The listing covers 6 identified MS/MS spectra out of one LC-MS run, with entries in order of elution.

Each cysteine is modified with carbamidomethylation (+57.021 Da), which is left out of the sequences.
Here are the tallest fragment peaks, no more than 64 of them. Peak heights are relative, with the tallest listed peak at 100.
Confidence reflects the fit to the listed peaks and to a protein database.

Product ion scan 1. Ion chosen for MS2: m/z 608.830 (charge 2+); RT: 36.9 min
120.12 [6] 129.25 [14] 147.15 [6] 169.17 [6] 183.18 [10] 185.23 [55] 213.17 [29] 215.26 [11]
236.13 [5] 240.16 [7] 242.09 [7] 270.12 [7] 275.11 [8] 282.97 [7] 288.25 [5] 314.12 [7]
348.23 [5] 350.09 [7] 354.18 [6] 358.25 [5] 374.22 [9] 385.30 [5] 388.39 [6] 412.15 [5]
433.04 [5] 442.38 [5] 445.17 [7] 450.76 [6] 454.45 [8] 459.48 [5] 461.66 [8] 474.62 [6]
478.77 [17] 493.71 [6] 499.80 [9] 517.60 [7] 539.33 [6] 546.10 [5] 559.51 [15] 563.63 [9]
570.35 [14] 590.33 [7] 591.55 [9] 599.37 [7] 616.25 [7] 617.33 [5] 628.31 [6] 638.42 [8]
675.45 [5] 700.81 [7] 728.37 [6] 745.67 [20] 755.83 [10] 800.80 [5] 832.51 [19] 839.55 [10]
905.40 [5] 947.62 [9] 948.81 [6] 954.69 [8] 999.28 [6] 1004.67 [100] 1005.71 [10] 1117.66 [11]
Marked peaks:
- y1, 147.15
- y2, 275.11
- y3, 388.39
- y4, 459.48
- y7, 745.67
- y8, 832.51
- y9, 947.62
- y10, 1004.67
- y11, 1117.66
- y11(2+), 559.51
- b2, 213.17
- b3, 270.12
- b4, 385.30
- y1-18, 129.25
- y4-17, 442.38
- y5-17, 570.35
- y7-17, 728.37
- b5-18, 454.45
- a2, 185.23
- y9 M+1, 948.81
- y10 M+1, 1005.71
First choice: VLGDSGTQALQK [confident]
PTMs: none
Precursor neutral mass: 1215.645 Da

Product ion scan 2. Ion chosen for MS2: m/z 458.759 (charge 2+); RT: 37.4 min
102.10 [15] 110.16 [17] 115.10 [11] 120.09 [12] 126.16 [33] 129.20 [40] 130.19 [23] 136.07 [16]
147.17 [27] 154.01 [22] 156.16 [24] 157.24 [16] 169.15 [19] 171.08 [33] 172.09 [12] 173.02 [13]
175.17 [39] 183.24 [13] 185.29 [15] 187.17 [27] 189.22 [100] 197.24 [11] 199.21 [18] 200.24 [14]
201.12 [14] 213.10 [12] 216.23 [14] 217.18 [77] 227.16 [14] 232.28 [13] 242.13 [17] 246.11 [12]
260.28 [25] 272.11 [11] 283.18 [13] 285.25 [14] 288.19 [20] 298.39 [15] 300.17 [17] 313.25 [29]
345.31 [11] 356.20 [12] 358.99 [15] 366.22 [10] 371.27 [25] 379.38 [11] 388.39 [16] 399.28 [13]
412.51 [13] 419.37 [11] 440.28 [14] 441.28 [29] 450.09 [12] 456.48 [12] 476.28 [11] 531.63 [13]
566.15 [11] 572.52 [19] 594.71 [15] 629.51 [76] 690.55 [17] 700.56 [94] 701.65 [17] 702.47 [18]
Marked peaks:
- y1, 147.17
- y2, 260.28
- y3, 388.39
- y5, 572.52
- y6, 629.51
- y7, 700.56
- b2, 217.18
- b3, 288.19
- b4, 345.31
- y1-18, 129.20
- y3-17, 371.27
- b2-18, 199.21
- b5-18, 440.28
- a2, 189.22
- prec-18(2+), 450.09
- y7 M+1, 701.65
First choice: SEAGLAQLK [confident]
PTMs: none
Precursor neutral mass: 915.503 Da

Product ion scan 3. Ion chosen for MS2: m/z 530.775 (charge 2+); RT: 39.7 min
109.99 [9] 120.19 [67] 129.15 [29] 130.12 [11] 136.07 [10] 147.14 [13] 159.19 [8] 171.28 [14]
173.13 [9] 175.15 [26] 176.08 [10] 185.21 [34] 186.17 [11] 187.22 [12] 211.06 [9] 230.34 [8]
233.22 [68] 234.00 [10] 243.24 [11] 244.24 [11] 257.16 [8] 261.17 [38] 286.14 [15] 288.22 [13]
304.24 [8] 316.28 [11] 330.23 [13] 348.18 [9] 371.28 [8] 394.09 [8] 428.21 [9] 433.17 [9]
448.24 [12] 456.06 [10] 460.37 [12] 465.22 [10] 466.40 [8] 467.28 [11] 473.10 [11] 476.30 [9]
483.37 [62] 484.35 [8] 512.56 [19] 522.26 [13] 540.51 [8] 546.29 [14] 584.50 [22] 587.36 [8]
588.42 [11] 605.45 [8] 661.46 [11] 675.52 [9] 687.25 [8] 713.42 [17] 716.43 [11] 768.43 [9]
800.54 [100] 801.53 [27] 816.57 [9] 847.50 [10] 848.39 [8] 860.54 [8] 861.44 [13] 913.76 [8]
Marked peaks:
- y1, 175.15
- y5, 483.37
- y6, 584.50
- y7, 713.42
- y8, 800.54
- b2, 261.17
- b3, 348.18
- b6, 675.52
- b2-18, 243.24
- b3-18, 330.23
- a2, 233.22
- y5 M+1, 484.35
- y8 M+1, 801.53
First choice: FLSETPGPGR [confident]
PTMs: none
Precursor neutral mass: 1059.535 Da

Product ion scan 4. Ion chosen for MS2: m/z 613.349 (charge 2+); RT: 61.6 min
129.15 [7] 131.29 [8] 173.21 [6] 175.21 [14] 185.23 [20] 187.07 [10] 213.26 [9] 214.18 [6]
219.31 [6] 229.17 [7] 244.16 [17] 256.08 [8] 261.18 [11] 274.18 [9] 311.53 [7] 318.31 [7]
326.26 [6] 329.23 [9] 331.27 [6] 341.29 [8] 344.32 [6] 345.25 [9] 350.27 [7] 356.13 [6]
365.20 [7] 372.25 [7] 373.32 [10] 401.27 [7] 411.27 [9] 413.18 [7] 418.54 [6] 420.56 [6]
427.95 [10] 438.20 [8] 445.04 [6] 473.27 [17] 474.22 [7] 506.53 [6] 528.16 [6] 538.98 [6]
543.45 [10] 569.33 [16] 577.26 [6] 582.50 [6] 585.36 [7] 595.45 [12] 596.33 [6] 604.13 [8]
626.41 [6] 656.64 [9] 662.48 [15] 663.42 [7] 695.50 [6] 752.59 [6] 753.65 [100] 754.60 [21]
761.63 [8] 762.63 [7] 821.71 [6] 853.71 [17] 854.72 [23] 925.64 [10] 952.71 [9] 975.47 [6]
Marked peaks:
- y1, 175.21
- y2, 274.18
- y5, 543.45
- y6, 656.64
- y7, 753.65
- y8, 854.72
- y8(2+), 427.95
- b2, 129.15
- b3, 244.16
- b4, 372.25
- b5, 473.27
- b10, 952.71
- a4, 344.32
- b5 M+1, 474.22
- y7 M+1, 754.60
First choice: AGDQTPIGVIVR [confident]
PTMs: none
Precursor neutral mass: 1224.683 Da

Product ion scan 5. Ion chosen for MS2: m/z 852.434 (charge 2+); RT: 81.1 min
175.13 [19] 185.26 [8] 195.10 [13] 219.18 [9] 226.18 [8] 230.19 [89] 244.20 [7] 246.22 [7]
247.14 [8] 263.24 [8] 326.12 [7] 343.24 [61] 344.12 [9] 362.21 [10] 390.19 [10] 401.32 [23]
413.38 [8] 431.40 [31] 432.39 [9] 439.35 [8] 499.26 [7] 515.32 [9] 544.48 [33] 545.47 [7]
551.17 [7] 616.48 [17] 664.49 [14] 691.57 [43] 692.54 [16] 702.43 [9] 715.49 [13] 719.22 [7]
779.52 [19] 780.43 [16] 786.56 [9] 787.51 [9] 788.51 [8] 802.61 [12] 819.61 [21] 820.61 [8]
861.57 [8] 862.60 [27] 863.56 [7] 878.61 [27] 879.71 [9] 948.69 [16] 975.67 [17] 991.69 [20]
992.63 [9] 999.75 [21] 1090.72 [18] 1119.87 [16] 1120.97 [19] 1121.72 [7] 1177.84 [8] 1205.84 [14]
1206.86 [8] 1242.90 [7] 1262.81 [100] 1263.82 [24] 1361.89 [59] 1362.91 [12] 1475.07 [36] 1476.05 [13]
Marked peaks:
- y1, 175.13
- y3, 401.32
- y4, 515.32
- y5, 616.48
- y6, 715.49
- y7, 862.60
- y8, 975.67
- y9, 1090.72
- y10, 1205.84
- y11, 1262.81
- y12, 1361.89
- y13, 1475.07
- b2, 230.19
- b3, 343.24
- b5, 499.26
- b3-17, 326.12
- y7 M+1, 863.56
- y10 M+1, 1206.86
- y11 M+1, 1263.82
- y12 M+1, 1362.91
- y13 M+1, 1476.05
First choice: TQLVGDDLFVTNPER [confident]
PTMs: none
Precursor neutral mass: 1702.853 Da

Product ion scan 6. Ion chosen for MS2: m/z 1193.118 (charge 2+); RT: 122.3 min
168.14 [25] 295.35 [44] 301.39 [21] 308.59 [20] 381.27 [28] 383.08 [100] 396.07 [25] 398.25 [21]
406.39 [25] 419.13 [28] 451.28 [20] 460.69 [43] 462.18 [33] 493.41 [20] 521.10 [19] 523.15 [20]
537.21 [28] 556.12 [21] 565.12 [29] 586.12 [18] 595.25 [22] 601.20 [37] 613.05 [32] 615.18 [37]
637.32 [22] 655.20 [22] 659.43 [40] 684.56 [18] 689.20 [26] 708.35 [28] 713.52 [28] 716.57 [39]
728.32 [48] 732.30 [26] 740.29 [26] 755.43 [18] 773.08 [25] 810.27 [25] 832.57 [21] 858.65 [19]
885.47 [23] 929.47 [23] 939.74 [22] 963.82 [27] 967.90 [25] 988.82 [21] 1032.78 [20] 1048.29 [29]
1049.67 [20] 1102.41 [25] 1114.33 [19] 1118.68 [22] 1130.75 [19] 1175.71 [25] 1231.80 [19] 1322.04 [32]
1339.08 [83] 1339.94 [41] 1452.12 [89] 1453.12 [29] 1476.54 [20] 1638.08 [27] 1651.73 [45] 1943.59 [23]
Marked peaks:
- y5, 659.43
- y7, 885.47
- y11, 1339.08
- y12, 1452.12
- y14, 1638.08
- b6, 601.20
- y6-17, 755.43
- y11 M+1, 1339.94
- y12 M+1, 1453.12
First choice: ALEGTEFADLPVEQLIQQLDR [fairly confident]
PTMs: none
Precursor neutral mass: 2384.221 Da

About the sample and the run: Protease used: trypsin. Note that fragmentation was by HCD. The fragment scans are low resolution (about ±0.5 m/z).